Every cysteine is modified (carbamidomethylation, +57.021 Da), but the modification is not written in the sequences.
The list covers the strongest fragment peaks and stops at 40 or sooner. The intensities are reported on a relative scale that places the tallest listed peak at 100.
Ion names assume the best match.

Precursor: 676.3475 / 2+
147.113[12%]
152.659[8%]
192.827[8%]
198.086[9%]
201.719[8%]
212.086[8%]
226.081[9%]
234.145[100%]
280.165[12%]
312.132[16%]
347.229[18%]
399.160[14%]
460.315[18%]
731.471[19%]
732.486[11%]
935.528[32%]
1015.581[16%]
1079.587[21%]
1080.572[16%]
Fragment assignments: 147.113 is y1; 234.145 is y2; 347.229 is y3; 460.315 is y4; 731.471 is y7; 935.528 is y9; 1079.587 is y11; 1015.581 is y11-CH4SO; 312.132 is b5-H2O; 399.160 is b6-H2O
Peptide matches:
#1 GGGTGSGM[Oxidation]GTLLLSK | toss-up
#2 GGGTGSGM[Oxidation]GTLLISK | toss-up
Neutral mass: 1350.680 Da

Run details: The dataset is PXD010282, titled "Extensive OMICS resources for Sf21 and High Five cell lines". The study covers Spodoptera frugiperda and Trichoplusia ni. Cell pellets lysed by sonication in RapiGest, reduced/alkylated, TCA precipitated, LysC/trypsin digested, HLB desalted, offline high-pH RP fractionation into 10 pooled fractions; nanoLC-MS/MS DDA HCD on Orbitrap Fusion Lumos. Recorded for this sample: strain: High Five; material: cells; extract: tryptic peptides, high pH reversed-phase prefractionated; method: MaxQuant Andromeda peak list, HCD FTMS. The sample was digested using trypsin. Note that fragments of known charge are reported as if singly charged.